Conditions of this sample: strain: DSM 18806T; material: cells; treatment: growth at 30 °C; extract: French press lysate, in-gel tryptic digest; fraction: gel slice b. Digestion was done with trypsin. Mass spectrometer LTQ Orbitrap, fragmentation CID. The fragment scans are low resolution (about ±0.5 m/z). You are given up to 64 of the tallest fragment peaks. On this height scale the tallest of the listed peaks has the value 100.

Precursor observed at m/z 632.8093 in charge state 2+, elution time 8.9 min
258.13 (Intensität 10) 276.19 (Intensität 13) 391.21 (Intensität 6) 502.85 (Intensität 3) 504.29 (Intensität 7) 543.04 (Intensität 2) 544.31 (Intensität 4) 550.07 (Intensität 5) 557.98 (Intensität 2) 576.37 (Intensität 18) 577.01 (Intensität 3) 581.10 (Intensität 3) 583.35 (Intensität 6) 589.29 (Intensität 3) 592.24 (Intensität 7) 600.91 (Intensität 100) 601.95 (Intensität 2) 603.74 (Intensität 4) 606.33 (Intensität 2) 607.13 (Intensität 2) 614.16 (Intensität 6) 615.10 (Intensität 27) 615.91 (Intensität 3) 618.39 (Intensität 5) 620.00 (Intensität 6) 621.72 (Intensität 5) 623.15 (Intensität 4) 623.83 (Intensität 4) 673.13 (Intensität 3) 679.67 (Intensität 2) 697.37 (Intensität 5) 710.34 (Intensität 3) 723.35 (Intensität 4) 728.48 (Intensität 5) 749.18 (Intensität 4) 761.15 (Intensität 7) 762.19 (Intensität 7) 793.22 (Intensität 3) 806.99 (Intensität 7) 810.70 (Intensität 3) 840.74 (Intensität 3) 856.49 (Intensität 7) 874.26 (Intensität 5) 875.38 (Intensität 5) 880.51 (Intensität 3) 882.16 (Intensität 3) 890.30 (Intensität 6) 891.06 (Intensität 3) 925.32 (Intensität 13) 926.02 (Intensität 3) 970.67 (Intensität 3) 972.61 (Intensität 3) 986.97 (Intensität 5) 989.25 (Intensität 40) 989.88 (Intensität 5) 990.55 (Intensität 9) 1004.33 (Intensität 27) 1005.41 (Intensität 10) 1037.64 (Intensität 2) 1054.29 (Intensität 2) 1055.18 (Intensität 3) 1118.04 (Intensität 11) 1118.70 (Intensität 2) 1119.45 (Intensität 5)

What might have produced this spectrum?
{"IM(ox)NKEEIDEK": "almost certain"}

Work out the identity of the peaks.
989.25 is b8, 615.10 is b5-NH3 or y5-H2O, 1004.33 is y8, 576.37 is y9 2+, 276.19 is y2, 258.13 is y2-H2O, 1005.41 is y8 13C, 762.19 is y6, 761.15 is b6, 504.29 is y4, 614.16 is b5-H2O, 890.30 is y7, 391.21 is y3, 874.26 is b7

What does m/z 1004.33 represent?
The annotation at m/z 1004.33 is y8, which stands for the last 8 residues (NKEEIDEK), charge 1+.

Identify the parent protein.
Catabolite control protein A (C8U37_109115, A0A2T5IKK2), residues 309 to 318.

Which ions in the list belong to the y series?
y2, y3, y4, y6, y7, y8 and y9.